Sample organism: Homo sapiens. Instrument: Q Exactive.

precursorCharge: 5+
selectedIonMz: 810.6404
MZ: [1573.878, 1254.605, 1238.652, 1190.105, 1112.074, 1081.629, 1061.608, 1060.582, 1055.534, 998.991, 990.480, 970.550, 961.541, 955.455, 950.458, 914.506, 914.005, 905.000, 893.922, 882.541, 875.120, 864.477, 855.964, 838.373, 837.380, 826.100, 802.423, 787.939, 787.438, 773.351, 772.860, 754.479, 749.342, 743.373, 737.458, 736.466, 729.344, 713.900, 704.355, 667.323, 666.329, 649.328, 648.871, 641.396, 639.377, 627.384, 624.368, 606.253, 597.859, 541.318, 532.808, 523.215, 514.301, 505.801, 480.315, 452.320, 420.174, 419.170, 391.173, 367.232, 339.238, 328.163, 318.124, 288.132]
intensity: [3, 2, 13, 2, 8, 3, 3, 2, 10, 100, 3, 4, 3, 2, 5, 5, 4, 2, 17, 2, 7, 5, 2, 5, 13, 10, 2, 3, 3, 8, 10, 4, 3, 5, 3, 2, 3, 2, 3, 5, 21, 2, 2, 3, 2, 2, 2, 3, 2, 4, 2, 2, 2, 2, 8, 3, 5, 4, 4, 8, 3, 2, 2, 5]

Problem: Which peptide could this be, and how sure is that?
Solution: QKASLLIQQALTMFPGVLLPLLESC[Carbamidomethyl]SVRPDASVSSHR (confident)

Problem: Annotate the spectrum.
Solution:
| m/z | ion |
|---|---|
| 743.37 | y7 |
| 955.46 | y9 |
| 649.33 | y12 2+ |
| 729.34 | y13 2+ |
| 772.86 | y14 2+ |
| 837.38 | y15 2+ |
| 893.92 | y16 2+ |
| 950.46 | y17 2+ |
| 998.99 | y18 2+ |
| 666.33 | y18 3+ |
| 1055.53 | y19 2+ |
| 1112.07 | y20 2+ |
| 1190.11 | y22 2+ |
| 1238.65 | y23 2+ |
| 826.10 | y23 3+ |
| 875.12 | y24 3+ |
| 641.40 | b6 |
| 754.48 | b7 |
| 882.54 | b8 |
| 505.80 | b9 2+ |
| 1081.63 | b10 |
| 541.32 | b10 2+ |
| 597.86 | b11 2+ |
| 713.90 | b13 2+ |
| 1573.88 | b14 |
| 787.44 | b14 2+ |
| 864.48 | b16 2+ |
| 914.01 | b17 2+ |
| 970.55 | b18 2+ |
| 328.16 | y6-NH3 2+ |
| 990.48 | y18-NH3 2+ |
| 624.37 | b6-NH3 |
| 736.47 | b7-H2O |
| 737.46 | b7-NH3 |
| 532.81 | b10-NH3 2+ |
| 639.38 | b12-H2O 2+ |
| 855.96 | b16-NH3 2+ |
| 905.00 | b17-H2O 2+ |
| 961.54 | b18-H2O 2+ |
| 367.23 | internal PGVL |
| 480.32 | internal PGVLL |
| 773.35 | y14 2+ isotope |
| 787.94 | b14 2+ isotope |
| 914.51 | b17 2+ isotope |